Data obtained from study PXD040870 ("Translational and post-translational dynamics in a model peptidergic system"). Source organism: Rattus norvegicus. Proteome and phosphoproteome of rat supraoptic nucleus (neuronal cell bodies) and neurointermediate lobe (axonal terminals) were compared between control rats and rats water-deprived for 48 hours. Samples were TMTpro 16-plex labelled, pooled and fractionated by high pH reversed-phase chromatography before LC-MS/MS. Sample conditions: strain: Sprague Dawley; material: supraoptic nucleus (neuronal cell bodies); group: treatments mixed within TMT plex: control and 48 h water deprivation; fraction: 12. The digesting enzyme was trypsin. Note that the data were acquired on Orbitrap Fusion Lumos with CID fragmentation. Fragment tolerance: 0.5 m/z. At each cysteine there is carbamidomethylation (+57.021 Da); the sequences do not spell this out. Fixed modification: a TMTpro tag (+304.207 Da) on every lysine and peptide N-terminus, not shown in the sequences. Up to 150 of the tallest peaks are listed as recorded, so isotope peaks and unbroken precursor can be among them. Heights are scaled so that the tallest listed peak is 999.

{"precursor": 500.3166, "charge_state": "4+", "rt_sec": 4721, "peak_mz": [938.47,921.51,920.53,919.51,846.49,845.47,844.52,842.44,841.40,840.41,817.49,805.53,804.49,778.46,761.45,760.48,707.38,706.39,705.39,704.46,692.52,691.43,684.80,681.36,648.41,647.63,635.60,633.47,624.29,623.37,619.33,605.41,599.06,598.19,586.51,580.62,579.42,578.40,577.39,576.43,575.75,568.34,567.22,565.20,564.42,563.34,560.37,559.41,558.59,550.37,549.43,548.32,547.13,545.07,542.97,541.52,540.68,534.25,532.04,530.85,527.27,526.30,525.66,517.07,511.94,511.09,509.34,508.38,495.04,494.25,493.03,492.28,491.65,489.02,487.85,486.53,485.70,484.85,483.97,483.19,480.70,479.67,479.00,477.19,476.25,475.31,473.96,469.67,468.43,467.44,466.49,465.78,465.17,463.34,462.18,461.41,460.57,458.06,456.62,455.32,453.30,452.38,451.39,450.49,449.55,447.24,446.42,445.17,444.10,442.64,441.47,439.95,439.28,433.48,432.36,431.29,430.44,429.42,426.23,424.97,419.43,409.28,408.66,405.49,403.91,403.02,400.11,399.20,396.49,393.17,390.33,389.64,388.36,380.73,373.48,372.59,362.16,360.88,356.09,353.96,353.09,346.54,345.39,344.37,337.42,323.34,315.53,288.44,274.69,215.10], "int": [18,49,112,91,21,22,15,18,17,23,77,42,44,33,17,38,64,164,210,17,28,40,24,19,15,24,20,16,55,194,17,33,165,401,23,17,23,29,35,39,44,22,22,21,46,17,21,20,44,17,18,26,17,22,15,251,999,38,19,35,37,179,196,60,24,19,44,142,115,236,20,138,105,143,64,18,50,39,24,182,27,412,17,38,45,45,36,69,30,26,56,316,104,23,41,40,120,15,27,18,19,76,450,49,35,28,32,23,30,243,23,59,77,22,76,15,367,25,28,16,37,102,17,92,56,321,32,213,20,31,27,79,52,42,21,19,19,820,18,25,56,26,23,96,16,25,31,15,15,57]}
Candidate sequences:
1. GLTEVDPVKK | high, 99%
PTMs: only the fixed ones; Calculated monoisotopic mass: 1997.2343 Da; Precursor mass error: +1.5 ppm; Share of listed intensity explained: 28%; Bond coverage: 6 of 9; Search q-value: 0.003; Neutral mass: 1997.237 Da
Interpreted peaks:
451.39: y1
442.64: y2^2
598.19: y5^2
399.20: y5^3
576.43: b3
705.39: b4
804.49: b5
403.02: b5^2
919.51: b6
460.57: b6^2
540.68: y4^2 or y9-H2O^3
452.38: y1 isotope